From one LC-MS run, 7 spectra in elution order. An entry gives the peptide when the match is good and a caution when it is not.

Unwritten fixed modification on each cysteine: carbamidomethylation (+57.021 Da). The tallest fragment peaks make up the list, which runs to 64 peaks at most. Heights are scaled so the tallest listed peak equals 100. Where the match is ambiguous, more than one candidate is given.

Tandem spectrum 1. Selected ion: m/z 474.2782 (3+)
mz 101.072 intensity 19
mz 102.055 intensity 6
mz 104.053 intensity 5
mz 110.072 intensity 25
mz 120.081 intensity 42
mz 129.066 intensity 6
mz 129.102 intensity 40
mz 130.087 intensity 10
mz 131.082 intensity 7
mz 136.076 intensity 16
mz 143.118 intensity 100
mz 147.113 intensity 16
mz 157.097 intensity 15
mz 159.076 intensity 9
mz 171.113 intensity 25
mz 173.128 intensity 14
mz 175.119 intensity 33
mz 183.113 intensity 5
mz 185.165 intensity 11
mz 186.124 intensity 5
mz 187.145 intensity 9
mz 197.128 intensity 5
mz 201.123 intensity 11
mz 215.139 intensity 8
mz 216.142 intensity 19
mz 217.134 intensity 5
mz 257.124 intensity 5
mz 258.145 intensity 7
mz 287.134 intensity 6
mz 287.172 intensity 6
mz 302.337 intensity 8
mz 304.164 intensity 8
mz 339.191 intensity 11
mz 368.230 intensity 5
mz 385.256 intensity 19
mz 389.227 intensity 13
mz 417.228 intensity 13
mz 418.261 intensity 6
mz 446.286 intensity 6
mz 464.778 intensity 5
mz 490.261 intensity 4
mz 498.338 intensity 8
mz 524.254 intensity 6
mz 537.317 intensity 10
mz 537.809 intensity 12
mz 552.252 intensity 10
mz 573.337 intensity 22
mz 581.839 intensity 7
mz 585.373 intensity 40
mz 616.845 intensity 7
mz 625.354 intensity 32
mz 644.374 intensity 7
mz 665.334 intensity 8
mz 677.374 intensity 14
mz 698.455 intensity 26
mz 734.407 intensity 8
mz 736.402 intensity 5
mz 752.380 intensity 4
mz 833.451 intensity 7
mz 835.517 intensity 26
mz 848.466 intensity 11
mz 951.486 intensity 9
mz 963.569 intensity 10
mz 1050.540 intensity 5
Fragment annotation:
175.119 → y1 +R
385.256 → y3 +PL
498.338 → y4 +L
585.373 → y5 +S
698.455 → y6 +I
835.517 → y7 +H
418.261 → y7²⁺
963.569 → y8 +Q
581.839 → y10²⁺ +AQ
625.354 → y11²⁺ +S
171.113 → b2 +AV
258.145 → b3 +S
368.230 → y3-NH3
537.317 → y9-H2O²⁺
537.809 → y9-NH3²⁺
616.845 → y11-NH3²⁺
143.118 → a2
131.082 → internal SA-CO
159.076 → internal SA
173.128 → internal IS-CO
183.113 → internal IS-H2O
201.123 → internal IS
257.124 → internal QQ
287.134 → internal SAQ
101.072 → Q immonium
110.072 → H immonium
Candidate: AVSAQQHISLPLR with an M+1 precursor
Estimated confidence: 0.90
Alternatives: -
Mods: none
Monoisotopic mass: 1418.7994 Da
Explained intensity: 54%
Bond coverage: 9 of 12

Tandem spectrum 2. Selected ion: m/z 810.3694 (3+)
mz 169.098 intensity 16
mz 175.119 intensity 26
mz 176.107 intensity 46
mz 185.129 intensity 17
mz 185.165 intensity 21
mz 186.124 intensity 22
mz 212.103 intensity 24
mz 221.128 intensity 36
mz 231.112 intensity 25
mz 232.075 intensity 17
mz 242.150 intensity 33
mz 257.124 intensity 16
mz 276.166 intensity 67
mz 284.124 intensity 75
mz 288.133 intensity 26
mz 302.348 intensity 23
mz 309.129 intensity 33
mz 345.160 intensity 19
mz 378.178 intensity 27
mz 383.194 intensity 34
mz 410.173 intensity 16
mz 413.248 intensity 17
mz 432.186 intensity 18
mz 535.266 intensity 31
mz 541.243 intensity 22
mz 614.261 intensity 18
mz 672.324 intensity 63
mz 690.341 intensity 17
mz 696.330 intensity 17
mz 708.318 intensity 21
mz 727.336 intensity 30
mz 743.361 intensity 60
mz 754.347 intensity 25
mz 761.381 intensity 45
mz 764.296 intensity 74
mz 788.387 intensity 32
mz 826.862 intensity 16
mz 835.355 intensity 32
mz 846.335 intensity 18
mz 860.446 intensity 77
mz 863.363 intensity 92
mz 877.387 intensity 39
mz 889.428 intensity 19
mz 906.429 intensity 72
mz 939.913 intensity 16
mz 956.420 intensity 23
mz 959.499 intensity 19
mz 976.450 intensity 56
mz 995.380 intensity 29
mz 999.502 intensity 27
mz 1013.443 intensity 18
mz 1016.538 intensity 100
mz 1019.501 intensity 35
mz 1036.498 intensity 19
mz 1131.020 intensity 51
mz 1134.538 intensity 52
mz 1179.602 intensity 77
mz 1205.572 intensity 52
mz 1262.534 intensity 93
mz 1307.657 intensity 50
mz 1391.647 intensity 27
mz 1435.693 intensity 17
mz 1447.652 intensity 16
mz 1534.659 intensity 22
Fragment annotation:
175.119 → y1 +R
535.266 → y4 +CSI
672.324 → y5 +H
743.361 → y6 +A
906.429 → y7 +Y
1019.501 → y8 +L
1134.538 → y9 +D
1205.572 → y10 +A
1391.647 → y11 +W
696.330 → y11²⁺
826.862 → y13²⁺ +CT
877.387 → y14²⁺ +T
956.420 → y16²⁺ +GT
1013.443 → y17²⁺ +N
708.318 → y18³⁺ +P
231.112 → b2-H2O
288.133 → b3-H2O
221.128 → a2
Candidate: FTGPNGTTCTWADLYAHCSIR with an M+1 precursor
Estimated confidence: 0.98
Alternatives: -
Mods: only the fixed ones
Monoisotopic mass: 2427.0736 Da
Explained intensity: 28%
Bond coverage: 14 of 20

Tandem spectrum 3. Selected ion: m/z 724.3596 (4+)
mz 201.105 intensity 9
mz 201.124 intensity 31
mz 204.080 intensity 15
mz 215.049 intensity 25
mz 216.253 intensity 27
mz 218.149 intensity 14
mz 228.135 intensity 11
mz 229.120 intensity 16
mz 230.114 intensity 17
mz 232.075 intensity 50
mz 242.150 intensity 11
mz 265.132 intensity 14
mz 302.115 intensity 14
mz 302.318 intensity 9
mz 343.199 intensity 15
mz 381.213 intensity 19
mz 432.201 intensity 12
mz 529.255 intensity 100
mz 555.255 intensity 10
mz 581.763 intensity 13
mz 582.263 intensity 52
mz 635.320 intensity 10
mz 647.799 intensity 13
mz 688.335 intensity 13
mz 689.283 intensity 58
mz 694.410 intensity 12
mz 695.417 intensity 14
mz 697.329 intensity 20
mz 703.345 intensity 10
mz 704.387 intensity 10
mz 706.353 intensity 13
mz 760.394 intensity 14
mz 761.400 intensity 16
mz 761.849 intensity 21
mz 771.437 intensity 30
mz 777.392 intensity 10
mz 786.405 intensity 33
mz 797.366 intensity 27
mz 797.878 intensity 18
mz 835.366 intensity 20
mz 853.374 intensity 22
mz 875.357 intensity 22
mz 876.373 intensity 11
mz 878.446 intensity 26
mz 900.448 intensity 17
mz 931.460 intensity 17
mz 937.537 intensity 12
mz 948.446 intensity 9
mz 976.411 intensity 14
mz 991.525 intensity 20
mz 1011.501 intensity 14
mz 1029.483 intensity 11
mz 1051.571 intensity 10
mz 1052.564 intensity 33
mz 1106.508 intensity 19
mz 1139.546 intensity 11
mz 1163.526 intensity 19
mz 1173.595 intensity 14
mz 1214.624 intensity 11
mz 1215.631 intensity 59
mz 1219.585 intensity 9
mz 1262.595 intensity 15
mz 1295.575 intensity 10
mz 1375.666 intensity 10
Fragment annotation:
771.437 → y6
1262.595 → y10
1375.666 → y11 +L
688.335 → y11²⁺
786.405 → y13²⁺ +PV
900.448 → y15²⁺ +PM
853.374 → b9
777.392 → y13-H2O²⁺
835.366 → b9-H2O
948.446 → b10-H2O
Candidate: AGHNLSEGSIQPMPVLFDNDPELERK with an M+1 precursor
Estimated confidence: 0.60
Alternatives: -

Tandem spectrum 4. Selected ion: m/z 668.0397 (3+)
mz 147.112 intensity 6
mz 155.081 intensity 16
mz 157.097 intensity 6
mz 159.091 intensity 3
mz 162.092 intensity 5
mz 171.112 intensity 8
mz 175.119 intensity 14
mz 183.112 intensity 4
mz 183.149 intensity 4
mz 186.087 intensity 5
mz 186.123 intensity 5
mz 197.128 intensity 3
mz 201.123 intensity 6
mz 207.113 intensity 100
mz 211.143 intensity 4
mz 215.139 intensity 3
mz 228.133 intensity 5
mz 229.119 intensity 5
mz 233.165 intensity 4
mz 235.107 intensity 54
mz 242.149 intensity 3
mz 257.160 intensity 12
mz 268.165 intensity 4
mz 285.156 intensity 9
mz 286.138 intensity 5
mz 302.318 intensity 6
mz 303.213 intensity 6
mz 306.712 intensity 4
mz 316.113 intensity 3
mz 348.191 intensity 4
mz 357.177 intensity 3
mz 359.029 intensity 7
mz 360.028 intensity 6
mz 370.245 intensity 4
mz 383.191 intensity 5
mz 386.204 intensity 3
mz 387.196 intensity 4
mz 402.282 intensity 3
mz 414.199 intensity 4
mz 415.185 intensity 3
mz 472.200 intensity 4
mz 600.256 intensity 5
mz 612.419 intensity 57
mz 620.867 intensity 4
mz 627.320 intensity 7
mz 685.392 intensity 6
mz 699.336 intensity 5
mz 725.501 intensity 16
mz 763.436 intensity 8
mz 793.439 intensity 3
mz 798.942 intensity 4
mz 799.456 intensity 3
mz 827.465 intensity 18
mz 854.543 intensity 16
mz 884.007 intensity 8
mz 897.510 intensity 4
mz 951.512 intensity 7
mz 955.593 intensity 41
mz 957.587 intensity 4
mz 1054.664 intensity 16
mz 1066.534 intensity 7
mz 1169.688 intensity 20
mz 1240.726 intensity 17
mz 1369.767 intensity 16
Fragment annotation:
175.119 → y1 +R
303.213 → y2 +K
402.282 → y3 +V
612.419 → y5 +PL
306.712 → y5²⁺
725.501 → y6 +I
854.543 → y7 +E
955.593 → y8 +T
1054.664 → y9 +V
1169.688 → y10 +D
1240.726 → y11 +A
620.867 → y11²⁺
1369.767 → y12 +E
685.392 → y12²⁺
763.436 → y14²⁺ +GV
798.942 → y15²⁺ +A
827.465 → y16²⁺ +G
884.007 → y17²⁺ +I
235.107 → b2 +SF
348.191 → b3 +I
207.113 → a2
157.097 → internal GV
171.112 → internal IG
183.112 → internal VT-H2O
183.149 → internal IP-CO
186.087 → internal GAG
201.123 → internal VT
211.143 → internal IP
228.133 → internal AGV
229.119 → internal VE
242.149 → internal IGA
285.156 → internal GAGV
286.138 → internal GVE
316.113 → internal EAD
357.177 → internal AGVE
415.185 → internal VEAD
Candidate: SFIGAGVEADVTEIPLVKR with an M+1 precursor
Estimated confidence: 0.99
Alternatives: -
Mods: none
Monoisotopic mass: 2000.0942 Da
Explained intensity: 77%
Bond coverage: 15 of 18

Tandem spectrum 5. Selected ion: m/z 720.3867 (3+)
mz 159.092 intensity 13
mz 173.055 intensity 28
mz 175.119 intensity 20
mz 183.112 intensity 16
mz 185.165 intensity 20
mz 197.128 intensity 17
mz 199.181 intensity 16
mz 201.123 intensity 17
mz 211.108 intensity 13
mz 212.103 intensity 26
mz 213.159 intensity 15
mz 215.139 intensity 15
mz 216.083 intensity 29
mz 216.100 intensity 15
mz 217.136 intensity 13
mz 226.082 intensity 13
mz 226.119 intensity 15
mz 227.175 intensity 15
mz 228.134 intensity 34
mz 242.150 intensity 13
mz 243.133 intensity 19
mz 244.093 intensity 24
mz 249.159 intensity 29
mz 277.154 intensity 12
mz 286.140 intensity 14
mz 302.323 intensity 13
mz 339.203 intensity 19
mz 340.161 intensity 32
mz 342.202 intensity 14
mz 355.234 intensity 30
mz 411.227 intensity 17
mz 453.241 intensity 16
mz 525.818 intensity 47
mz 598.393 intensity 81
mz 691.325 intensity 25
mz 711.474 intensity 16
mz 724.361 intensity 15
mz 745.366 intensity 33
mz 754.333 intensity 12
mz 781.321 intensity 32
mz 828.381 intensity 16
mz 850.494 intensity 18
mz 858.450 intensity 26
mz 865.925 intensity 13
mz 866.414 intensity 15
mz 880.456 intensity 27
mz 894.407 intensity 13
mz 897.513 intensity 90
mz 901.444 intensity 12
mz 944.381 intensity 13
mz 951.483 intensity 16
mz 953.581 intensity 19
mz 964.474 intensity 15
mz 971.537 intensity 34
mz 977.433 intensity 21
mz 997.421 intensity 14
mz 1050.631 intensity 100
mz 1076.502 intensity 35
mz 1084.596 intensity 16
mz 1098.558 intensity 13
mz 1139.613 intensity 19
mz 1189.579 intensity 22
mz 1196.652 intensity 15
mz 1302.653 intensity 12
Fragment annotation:
598.393 → y5
711.474 → y6 +L
953.581 → y8 +NQ
1050.631 → y9 +P
525.818 → y9²⁺
277.154 → b2 +IY
781.321 → b6
894.407 → b7 +I
977.433 → b8-H2O
249.159 → a2
866.414 → a7
339.203 → internal QLP
340.161 → internal PNQ
355.234 → internal QII
Candidate: IYCSEQITIPNQLPQIIK with an M+1 precursor
Estimated confidence: 0.90
Alternatives: -
Mods: only the fixed ones
Monoisotopic mass: 2157.1504 Da
Explained intensity: 32%
Bond coverage: 7 of 17

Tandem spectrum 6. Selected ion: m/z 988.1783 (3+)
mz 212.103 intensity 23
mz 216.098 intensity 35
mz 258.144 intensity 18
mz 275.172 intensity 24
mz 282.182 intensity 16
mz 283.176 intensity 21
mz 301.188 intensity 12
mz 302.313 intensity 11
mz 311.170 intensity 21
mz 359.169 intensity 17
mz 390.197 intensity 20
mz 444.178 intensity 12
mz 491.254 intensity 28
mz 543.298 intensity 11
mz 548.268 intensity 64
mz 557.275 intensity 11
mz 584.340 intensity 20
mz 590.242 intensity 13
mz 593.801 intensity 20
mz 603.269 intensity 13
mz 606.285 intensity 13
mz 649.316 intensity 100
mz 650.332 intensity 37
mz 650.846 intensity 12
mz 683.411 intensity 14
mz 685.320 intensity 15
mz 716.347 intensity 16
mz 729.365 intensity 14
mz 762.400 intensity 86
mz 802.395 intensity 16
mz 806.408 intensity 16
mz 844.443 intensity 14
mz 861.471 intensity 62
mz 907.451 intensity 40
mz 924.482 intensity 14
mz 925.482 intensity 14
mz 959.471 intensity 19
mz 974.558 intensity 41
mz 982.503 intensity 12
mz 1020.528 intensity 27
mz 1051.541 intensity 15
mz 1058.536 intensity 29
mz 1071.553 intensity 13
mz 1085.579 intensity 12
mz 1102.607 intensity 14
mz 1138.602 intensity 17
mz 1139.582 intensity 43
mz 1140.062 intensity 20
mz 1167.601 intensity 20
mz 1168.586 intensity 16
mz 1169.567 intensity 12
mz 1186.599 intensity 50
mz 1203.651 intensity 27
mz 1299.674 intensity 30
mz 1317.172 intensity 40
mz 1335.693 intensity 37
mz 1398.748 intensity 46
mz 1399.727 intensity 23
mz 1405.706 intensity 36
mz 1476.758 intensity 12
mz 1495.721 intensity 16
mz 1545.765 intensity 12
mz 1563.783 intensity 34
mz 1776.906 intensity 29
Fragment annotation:
275.172 → y2 +QK
390.197 → y3 +D
491.254 → y4 +T
548.268 → y5 +G
649.316 → y6 +T
762.400 → y7 +I
861.471 → y8 +V
974.558 → y9 +L
1102.607 → y10 +Q
1203.651 → y11 +T
1405.706 → y13 +SD
1476.758 → y14 +A
1563.783 → y15 +S
603.269 → b6
716.347 → b7 +L
844.443 → b8 +K
959.471 → b9 +D
1058.536 → b10 +V
1186.599 → b11 +Q
593.801 → b11²⁺
1299.674 → b12 +L
1398.748 → b13 +V
258.144 → y2-NH3
1085.579 → y10-NH3
543.298 → y10-NH3²⁺
650.846 → y12-H2O²⁺
1545.765 → y15-H2O
1168.586 → b11-H2O
1169.567 → b11-NH3
Candidate: DGESTLLKDVQLVSASDTQLVITGTDQK with an M+1 precursor
Estimated confidence: 0.99
Alternatives: -
Mods: none
Monoisotopic mass: 2960.5190 Da
Explained intensity: 55%
Bond coverage: 20 of 27

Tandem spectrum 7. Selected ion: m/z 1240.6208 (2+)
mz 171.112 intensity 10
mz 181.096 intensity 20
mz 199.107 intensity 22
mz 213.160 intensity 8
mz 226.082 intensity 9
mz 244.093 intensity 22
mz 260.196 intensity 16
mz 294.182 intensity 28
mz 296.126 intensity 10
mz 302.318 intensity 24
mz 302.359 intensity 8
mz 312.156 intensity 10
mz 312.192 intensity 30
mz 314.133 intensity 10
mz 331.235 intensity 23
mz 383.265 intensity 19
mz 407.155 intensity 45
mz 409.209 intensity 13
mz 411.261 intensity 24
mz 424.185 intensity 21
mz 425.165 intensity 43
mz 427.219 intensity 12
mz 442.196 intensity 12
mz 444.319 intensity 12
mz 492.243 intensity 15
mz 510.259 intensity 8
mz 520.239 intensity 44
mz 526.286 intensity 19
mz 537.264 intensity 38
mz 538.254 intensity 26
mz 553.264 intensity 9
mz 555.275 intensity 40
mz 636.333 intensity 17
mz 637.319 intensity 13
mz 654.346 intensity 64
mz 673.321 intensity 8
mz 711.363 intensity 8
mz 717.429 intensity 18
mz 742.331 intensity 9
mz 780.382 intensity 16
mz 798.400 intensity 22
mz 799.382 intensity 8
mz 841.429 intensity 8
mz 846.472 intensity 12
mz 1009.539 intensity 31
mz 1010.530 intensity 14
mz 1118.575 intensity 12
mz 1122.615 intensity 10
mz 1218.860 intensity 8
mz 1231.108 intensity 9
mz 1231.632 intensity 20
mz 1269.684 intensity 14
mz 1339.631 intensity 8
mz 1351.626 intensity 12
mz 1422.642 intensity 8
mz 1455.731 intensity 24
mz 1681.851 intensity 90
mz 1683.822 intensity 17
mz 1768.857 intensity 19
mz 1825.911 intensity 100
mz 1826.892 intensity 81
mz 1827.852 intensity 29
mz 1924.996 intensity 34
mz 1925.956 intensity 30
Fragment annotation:
260.196 → y2 +LK
331.235 → y3 +A
444.319 → y4 +L
717.429 → y6 +CL
846.472 → y7 +E
1009.539 → y8 +Y
1122.615 → y9 +I
1269.684 → y10 +F
1455.731 → y12 +GE
1681.851 → y14 +PE
841.429 → y14²⁺
1768.857 → y15 +S
1825.911 → y16 +G
1924.996 → y17 +V
1118.575 → y20²⁺ +PTL
244.093 → b2 +QD
442.196 → b4 +PT
555.275 → b5 +L
654.346 → b6 +V
711.363 → b7 +G
798.400 → b8 +S
1010.530 → y18-H2O²⁺
226.082 → b2-H2O
424.185 → b4-H2O
425.165 → b4-NH3
537.264 → b5-H2O
538.254 → b5-NH3
636.333 → b6-H2O
637.319 → b6-NH3
780.382 → b8-H2O
1339.631 → b13-H2O
1231.108 → p-H2O²⁺
1231.632 → p-NH3²⁺
171.112 → internal PT-CO
181.096 → internal PT-H2O
199.107 → internal PT
213.160 → internal LV
294.182 → internal PTL-H2O
296.126 → internal DPT-H2O
312.192 → internal PTL
314.133 → internal DPT
411.261 → internal PTLV
427.219 → internal DPTL
553.264 → internal EFIY
673.321 → internal PEGEFI
Candidate: QDPTLVGSPEGEFIYECLLALK with an M+1 precursor
Estimated confidence: 0.99
Alternatives: -
Mods: only the fixed ones
Monoisotopic mass: 2478.2352 Da
Explained intensity: 71%
Bond coverage: 15 of 21

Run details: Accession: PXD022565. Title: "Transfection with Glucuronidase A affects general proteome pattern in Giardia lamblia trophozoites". Sample from Giardia duodenalis assemblage B. Trophozoite pellets lysed in 8 M urea, reduced, alkylated, acetone precipitated, trypsin digested; 500 ng injected in triplicate on EASY-nLC 1000 C18 60 min gradient, Q Exactive HF, top-15 data-dependent acquisition. Experimental condition: strain: WBC6; material: trophozoites; genotype: wild type (untransfected); medium: modified TYI-S-33. Proteolysis was carried out with trypsin. Fragment spectra were generated by HCD and measured on Q Exactive HF.